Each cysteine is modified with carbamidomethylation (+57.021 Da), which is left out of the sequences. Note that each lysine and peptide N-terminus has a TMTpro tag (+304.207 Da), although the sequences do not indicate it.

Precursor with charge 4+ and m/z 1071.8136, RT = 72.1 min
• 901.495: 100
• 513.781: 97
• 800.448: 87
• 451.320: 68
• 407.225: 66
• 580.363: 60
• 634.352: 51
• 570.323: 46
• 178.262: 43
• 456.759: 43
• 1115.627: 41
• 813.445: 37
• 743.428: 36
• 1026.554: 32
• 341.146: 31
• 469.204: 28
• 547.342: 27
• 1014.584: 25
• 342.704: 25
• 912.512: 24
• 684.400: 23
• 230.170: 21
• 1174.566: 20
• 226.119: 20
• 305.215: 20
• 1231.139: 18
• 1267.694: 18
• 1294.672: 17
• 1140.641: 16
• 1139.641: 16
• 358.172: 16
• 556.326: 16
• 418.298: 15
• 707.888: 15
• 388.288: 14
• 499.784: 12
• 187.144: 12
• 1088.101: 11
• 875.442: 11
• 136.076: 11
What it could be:
1. LEHEVNIQFPDKDDGNQPQDQITITGYEK - 99%
Precursor mass error: +2.0 ppm | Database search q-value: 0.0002 | Protein: Vigilin (Hdlbp, Q8VDJ3) | Location: 1080-1108 | Protein's organism: Mus musculus | Neutral mass: 4283.225 Da | Residues whose order the peaks leave open: P10-Q17, P18-I22
Annotated peaks: 136.076 = imm Y, 226.119 = internal-QP, 305.215 = tag ion, 341.146 = internal-PQD, 342.704 = b3++, 407.225 = b4++, 418.298 = b1, 451.320 = y1, 456.759 = b5++, 469.204 = internal-QPQD, 513.781 = b6++, 547.342 = b2, 570.323 = b7++, 580.363 = y2, 634.352 = b8++, 684.400 = b3, 707.888 = b9++, 743.428 = y3, 800.448 = y4, 813.445 = b4, 875.442 = internal-PDKDD, 901.495 = y5, 912.512 = b5, 1014.584 = y6, 1026.554 = b6, 1115.627 = y7, 1139.641 = b7, 1140.641 = b7 iso1, 1267.694 = b8, 1294.672 = b17++

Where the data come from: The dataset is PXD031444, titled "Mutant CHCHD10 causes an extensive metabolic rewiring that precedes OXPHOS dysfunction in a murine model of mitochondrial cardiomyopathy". The sample comes from Mus musculus. The protein sample was treated with trypsin for digestion. Instrument and fragmentation method: Orbitrap Fusion Lumos, HCD.